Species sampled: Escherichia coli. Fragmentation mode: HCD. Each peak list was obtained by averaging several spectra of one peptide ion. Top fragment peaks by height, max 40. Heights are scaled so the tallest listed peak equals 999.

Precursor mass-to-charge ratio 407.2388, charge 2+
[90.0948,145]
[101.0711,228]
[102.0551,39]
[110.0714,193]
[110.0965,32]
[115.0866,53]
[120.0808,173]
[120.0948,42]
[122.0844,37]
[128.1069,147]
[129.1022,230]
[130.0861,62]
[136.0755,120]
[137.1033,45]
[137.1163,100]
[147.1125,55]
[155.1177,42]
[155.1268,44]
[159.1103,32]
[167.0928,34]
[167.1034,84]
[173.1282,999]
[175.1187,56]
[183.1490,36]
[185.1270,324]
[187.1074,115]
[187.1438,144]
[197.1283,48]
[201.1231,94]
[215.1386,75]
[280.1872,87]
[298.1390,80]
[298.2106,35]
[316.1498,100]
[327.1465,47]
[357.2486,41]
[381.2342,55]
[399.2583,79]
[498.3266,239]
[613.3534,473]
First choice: TVDVTIR(+10.01)
Confidence: 99%
PTMs: a heavy SILAC label on R7
Molecular formula: C28[13C]6H62N6[15N]4O12
Intensity explained: 53%
Source protein: Aerobic respiration control protein ArcA (arcA, P0A9Q1)
Protein positions: 200-206
Residues the ladder does not order: T1-V2
Annotation: 185.13 = y1; 298.21 = y2; 399.26 = y3; 498.33 = y4; 613.35 = y5; 201.12 = b2; 316.15 = b3; 298.14 = b3-H2O; 173.13 = a2; 187.14 = int. TI-CO; 197.13 = int. TI-H2O; 215.14 = int. TI